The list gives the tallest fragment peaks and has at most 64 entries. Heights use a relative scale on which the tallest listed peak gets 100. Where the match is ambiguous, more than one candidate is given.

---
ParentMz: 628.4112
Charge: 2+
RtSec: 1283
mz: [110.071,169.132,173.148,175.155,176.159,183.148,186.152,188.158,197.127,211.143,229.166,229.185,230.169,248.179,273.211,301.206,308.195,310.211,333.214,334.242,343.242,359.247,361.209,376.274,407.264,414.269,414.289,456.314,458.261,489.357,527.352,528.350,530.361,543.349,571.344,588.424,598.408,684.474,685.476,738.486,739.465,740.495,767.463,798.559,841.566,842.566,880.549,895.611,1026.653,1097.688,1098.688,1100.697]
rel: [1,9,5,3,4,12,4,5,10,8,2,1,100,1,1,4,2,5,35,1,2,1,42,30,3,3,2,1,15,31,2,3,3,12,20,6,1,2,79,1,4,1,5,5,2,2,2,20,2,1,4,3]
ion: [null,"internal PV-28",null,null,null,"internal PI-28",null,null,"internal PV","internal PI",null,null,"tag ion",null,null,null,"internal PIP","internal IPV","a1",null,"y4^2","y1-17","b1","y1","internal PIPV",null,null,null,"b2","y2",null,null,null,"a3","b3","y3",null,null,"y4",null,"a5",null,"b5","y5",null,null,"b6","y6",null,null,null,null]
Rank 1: [+229.1629]-MPIPVIK[+229.1629]
ID confidence: 0.99
Competing matches: none
Mods: a TMT 6/10/11-plex tag on the N-terminus and a TMT 6/10/11-plex tag on K7
Elemental formula: C54[13C]8H108N10[15N]2O12S
Calculated monoisotopic mass: 1254.8139 Da
Backbone bonds with an ion: 6 of 6
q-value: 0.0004
Measured neutral mass: 1254.808 Da
Residues the ladder does not order: none

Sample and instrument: The enzyme used for digestion was trypsin. The peptide ions were fragmented by HCD.